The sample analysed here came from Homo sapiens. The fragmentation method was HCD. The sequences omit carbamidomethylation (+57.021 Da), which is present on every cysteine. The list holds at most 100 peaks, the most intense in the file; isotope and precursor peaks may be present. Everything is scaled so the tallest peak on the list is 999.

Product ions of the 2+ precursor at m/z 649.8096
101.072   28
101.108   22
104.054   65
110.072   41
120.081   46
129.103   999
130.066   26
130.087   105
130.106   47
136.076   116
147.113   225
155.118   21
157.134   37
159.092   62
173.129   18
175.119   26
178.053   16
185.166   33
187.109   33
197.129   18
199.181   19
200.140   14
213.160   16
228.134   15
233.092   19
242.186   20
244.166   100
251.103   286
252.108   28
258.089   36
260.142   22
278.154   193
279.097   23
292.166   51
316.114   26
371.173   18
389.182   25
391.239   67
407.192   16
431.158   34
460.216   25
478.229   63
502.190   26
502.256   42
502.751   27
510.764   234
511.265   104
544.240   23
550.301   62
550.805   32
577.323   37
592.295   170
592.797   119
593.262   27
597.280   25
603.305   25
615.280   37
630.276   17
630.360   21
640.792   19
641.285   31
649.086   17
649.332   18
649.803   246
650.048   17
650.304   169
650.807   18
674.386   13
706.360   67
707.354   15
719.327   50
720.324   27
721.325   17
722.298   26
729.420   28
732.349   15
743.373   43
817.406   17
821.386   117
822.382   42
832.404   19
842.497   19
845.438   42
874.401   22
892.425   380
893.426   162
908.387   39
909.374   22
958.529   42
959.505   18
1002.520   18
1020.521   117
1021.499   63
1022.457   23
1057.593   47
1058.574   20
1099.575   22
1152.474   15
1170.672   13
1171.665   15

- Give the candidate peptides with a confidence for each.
  #1 DYKAN(deam)EWLMK: firm

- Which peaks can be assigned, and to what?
  101.108 [K immonium]; 104.054 [M immonium]; 129.103 [y1-H2O]; 130.087 [y1-NH3]; 130.106 [y1-H2O isotope]; 136.076 [Y immonium]; 147.113 [y1]; 159.092 [W immonium]; 200.140 [internal KA]; 251.103 [a2]; 252.108 [a2 isotope]; 260.142 [y2-H2O]; 278.154 [y2]; 279.097 [b2]; 292.166 [internal YK]; 316.114 [internal AN(deam)E]; 389.182 [b3-H2O]; 391.239 [y3]; 407.192 [b3]; 431.158 [internal N(deam)EW]; 460.216 [b4-H2O]; 478.229 [b4]; 502.190 [internal AN(deam)EW]; 502.256 [y8-NH3^2+]; 510.764 [y8^2+]; 511.265 [y8^2+ isotope]; 544.240 [internal N(deam)EWL]; 577.323 [y4]; 592.295 [y9^2+]; 592.797 [y9^2+ isotope]; 593.262 [b5]; 706.360 [y5]; 722.298 [b6]; 821.386 [y6]; 822.382 [y6 isotope]; 892.425 [y7]; 893.426 [y7 isotope]; 908.387 [b7]; 1002.520 [y8-H2O]; 1020.521 [y8]
Probable co-eluting peptide: KLVILEGELER (2+, m/z 649.89): 175.119 [y1]; 242.186 [b2]; 732.349 [y6]; 845.438 [y7]; 1057.593 [y9]; 1170.672 [y10]